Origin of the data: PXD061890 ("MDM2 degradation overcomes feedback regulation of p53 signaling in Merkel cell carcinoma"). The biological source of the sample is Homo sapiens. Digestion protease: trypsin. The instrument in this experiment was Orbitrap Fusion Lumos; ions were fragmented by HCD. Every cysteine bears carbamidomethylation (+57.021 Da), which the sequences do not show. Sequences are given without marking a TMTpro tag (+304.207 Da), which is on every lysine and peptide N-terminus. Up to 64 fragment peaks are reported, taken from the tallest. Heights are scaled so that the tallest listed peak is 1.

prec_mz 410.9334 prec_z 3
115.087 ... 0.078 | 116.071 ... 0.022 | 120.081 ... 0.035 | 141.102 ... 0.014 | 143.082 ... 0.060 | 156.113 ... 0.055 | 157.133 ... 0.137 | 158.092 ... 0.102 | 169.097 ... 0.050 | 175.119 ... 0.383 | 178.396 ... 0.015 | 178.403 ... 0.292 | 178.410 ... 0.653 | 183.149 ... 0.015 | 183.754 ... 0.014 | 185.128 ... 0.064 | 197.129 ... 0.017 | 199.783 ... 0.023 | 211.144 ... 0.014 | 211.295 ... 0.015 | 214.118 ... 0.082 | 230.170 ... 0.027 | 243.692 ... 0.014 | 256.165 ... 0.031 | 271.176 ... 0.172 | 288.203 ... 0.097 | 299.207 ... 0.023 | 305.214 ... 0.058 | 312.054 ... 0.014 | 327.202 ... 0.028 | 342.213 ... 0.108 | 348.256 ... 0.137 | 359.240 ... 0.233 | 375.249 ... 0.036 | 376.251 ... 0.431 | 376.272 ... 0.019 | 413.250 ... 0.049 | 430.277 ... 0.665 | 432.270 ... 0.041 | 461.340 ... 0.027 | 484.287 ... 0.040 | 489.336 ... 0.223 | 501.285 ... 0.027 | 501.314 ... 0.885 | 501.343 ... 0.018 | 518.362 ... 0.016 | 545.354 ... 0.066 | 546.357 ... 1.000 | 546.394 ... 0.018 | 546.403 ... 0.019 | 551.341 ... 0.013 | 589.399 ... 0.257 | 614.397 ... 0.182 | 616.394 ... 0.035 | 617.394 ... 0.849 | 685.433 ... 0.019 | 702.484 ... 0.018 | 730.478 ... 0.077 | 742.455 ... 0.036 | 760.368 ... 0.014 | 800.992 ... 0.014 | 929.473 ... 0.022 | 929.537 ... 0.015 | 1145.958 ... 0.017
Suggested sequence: ALGALAAALR
Chance of being right: 99%
Modifications: only the fixed ones; Elemental formula: C49[13C]7H100N14[15N]2O14; Calculated mass: 1229.7780 Da; Error: +0.3 ppm; Protein: 2'-5'-oligoadenylate synthase 3 (OAS3, Q9Y6K5); Protein positions: 32-41
Annotated peaks: 175.119 -> y(1) | 288.203 -> y(2) | 359.240 -> y(3) | 430.277 -> y(4) | 501.314 -> y(5) | 614.397 -> y(6) | 685.433 -> y(7) | 742.455 -> y(8) | 376.251 -> b(1) | 489.336 -> b(2) | 546.357 -> b(3) | 617.394 -> b(4) | 730.478 -> b(5) | 158.092 -> y(1)-17 | 271.176 -> y(2)-17 | 342.213 -> y(3)-17 | 413.250 -> y(4)-17 | 484.287 -> y(5)-17 | 348.256 -> a(1) | 461.340 -> a(2) | 518.362 -> a(3) | 589.399 -> a(4) | 702.484 -> a(5) | 115.087 -> int. AA-28 | 143.082 -> int. AA | 157.133 -> int. AL-28 | 185.128 -> int. AL | 214.118 -> int. AAA | 256.165 -> int. ALA | 327.202 -> int. ALAA | 305.214 -> tag ion